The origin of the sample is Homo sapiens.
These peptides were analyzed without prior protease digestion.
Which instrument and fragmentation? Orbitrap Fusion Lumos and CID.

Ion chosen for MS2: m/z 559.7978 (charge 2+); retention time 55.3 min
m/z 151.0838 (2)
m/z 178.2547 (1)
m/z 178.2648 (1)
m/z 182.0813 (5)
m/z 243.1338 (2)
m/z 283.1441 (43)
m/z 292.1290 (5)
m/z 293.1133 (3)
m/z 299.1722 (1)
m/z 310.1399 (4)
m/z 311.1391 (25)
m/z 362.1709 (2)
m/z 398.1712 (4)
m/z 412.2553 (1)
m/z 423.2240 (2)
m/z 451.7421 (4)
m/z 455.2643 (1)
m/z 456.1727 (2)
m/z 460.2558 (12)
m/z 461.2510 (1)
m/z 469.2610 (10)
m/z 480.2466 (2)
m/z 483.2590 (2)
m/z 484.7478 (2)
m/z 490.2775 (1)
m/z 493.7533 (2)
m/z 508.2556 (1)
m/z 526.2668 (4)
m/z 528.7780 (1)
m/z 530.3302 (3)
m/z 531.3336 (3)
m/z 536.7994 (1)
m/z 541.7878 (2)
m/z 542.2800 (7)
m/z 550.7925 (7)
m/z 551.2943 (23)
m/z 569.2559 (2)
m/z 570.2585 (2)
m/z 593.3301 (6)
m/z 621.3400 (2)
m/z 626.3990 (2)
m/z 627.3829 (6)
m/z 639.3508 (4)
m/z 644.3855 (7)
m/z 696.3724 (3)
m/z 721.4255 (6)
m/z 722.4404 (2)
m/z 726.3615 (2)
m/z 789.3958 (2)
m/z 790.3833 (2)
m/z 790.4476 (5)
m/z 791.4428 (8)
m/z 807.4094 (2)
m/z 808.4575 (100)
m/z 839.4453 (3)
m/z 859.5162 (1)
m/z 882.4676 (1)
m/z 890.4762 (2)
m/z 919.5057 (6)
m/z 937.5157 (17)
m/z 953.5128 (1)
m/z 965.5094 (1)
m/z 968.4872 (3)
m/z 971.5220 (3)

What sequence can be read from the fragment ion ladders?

From precursor m/z 559.7978 and charge 2+, the neutral mass comes to 1117.581 Da.

y ions, from the C-terminus, starting at water plus a proton (19.018):
y1 182.0813: +163.0635 = Y
y2 310.1399: +128.0586 = Q
y3 423.2240: +113.0841 = L/I
y4 480.2466: +57.0226 = G
y5 593.3301: +113.0835 = L/I
y6 721.4255: +128.0954 = K
y7 808.4575: +87.0320 = S
y8 971.5220: +163.0645 = Y
From the last y ion to the intact peptide (MH+): 147.07 = F

b ladder, read from the N-terminal end, beginning with a proton (1.007):
b2 311.1391: +310.1318 = maybe F + Y; order not shown
b3 398.1712: +87.0321 = S
b4 526.2668: +128.0956 = K
b5 639.3508: +113.0840 = L/I
b6 696.3724: +57.0216 = G
b8 937.5157: +241.1433 = maybe L/I + Q; order not shown
Final b -> MH+ less water: 163.06 = Y

Peptide matched to the spectrum: FYSKLGLQY, computed mass 1117.581 Da. Note that the steps do not separate L from I.

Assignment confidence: 0.99
Peaks accounted for:
182.0813,y1
283.1441,a2
292.1290,y2-18
293.1133,y2-17
299.1722,internal-GLQ
310.1399,y2
311.1391,b2
398.1712,b3
412.2553,internal-LGLQ
423.2240,y3
460.2558,b8-18(2+)
469.2610,b8(2+)
480.2466,y4
508.2556,b4-18
526.2668,b4
550.7925,parent-18(2+)
593.3301,y5
621.3400,b5-18
639.3508,b5
696.3724,b6
721.4255,y6
790.4476,y7-18
791.4428,b7-18
808.4575,y7
919.5057,b8-18
937.5157,b8
953.5128,y8-18
971.5220,y8